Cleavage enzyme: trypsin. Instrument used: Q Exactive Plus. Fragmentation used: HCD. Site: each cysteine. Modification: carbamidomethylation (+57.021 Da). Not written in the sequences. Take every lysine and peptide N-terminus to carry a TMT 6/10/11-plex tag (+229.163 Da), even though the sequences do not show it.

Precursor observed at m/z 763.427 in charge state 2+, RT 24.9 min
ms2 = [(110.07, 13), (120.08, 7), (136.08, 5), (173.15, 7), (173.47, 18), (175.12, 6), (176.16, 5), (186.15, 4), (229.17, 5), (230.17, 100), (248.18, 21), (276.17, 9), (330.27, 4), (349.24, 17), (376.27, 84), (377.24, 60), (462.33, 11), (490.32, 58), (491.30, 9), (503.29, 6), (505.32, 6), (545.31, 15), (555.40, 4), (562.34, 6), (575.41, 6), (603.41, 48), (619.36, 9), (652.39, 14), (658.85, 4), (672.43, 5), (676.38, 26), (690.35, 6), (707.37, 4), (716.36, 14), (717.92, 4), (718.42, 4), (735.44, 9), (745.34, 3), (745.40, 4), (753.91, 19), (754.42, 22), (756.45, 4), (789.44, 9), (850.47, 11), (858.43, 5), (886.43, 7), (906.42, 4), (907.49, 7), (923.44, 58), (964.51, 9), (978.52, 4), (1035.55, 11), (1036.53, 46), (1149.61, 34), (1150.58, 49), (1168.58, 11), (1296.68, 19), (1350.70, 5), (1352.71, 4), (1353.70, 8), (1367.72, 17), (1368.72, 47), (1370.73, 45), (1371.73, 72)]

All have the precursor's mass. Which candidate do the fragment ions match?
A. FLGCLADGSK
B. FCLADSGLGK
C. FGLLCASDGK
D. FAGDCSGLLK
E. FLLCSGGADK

E

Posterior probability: 99%
Fragment annotation:
mz,ion
120.08,imm. F
230.17,cleaved tag
349.24,a1
376.27,y1
377.24,b1
462.33,a2
490.32,b2
491.30,y2
545.31,y3-NH3
562.34,y3
575.41,a3
603.41,b3
619.36,y4
676.38,y5
745.40,y6-H2O
754.42,precursor-H2O++
850.47,b5
906.42,y7-NH3
907.49,b6
923.44,y7
964.51,b7
1035.55,b8
1036.53,y8
1149.61,y9
1150.58,b9